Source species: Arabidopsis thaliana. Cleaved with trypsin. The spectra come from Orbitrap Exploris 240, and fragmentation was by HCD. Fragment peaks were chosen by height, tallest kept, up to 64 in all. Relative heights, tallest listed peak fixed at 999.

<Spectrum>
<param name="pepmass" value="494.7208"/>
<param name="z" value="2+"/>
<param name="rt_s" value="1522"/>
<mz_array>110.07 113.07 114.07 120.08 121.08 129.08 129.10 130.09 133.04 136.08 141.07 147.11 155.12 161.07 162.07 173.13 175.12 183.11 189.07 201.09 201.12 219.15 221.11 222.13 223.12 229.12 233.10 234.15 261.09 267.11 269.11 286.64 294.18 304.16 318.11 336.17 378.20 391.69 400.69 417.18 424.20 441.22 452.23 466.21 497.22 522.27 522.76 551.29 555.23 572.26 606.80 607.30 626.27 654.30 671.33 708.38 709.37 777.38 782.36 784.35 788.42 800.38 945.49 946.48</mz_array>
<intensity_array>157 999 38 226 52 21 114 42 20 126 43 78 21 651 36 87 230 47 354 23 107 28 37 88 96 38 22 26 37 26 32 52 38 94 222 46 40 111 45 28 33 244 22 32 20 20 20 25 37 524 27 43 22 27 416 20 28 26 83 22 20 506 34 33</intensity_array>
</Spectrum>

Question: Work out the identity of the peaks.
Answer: 161.07 (a2), 572.26 (y4), 800.38 (y6), 671.33 (y5), 189.07 (b2), 441.22 (y3), 175.12 (y1), 318.11 (b3), 110.07 (imm(H)), 391.69 (y6-H2O(2+)), 201.12 (internal EV-CO), 304.16 (y2), 782.36 (y6-H2O), 286.64 (y4(2+)), 336.17 (y5(2+)), 400.69 (y6(2+)), 229.12 (internal EV), 555.23 (y4-NH3), 261.09 (internal ME), 424.20 (y3-NH3), 269.11 (internal MH), 466.21 (y7(2+)), 417.18 (b4), 654.30 (y5-NH3), 267.11 (internal HE), 233.10 (internal ME-CO), 497.22 (internal EVMH)

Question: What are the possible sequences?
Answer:
* GMEVMHER (99%)

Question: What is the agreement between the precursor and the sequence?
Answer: With a calculated m/z of 494.7206, the error comes to +0.4 ppm.

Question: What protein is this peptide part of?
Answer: Photosystem II protein D1 (psbA, P83755), residues 327 to 334.

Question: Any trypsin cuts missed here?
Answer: There are none.